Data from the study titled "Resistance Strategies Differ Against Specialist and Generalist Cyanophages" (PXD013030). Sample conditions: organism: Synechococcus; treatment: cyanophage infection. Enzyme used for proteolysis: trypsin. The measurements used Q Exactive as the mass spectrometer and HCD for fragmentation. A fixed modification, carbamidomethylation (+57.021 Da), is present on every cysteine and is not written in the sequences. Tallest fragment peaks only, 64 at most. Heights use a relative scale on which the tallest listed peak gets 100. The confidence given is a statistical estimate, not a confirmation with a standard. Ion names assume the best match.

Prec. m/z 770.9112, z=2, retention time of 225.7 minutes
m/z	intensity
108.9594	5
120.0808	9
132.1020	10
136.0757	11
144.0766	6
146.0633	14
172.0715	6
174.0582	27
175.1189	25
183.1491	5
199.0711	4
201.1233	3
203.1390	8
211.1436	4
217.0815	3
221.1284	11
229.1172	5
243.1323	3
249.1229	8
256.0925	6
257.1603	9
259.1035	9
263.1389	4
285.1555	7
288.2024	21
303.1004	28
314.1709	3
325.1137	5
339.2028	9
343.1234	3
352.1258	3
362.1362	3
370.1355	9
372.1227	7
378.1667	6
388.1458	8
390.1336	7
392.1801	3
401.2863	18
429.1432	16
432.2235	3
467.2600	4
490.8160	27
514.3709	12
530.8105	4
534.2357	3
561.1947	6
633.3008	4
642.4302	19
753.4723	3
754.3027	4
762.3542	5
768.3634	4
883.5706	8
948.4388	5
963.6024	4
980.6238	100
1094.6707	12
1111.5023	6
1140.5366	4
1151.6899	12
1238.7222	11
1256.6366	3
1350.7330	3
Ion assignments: 175.1189 y1, 288.2024 y2, 401.2863 y3, 514.3709 y4, 642.4302 y5, 883.5706 y7, 980.6238 y8, 490.8160 y8 2+, 1094.6707 y9, 1151.6899 y10, 1238.7222 y11, 174.0582 b1, 303.1004 b2, 390.1336 b3, 561.1947 b5, 1140.5366 b10, 963.6024 y8-NH3, 1350.7330 y12-NH3, 372.1227 b3-H2O, 429.1432 b4-H2O, 754.3027 b7-NH3, 146.0633 a1, 362.1362 a3, 144.0766 int. GN-CO, 172.0715 int. GN, 183.1491 int. PL-CO, 199.0711 int. ES-H2O, 211.1436 int. PL, 217.0815 int. ES, 259.1035 int. SGN, 339.2028 int. PLQ, 388.1458 int. ESGN, 467.2600 int. PLQQ
Call: [+42.0106]-MESGNPLQQLLLR [confident, 99%]
Modified residues: acetylation on the N-terminus
Chemical formula: C66H113N19O21S
Calculated monoisotopic mass: 1539.8079 Da
Mass error: -0.0 ppm
Matched intensity: 72%
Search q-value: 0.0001
Stretches of unproven order: L7-Q8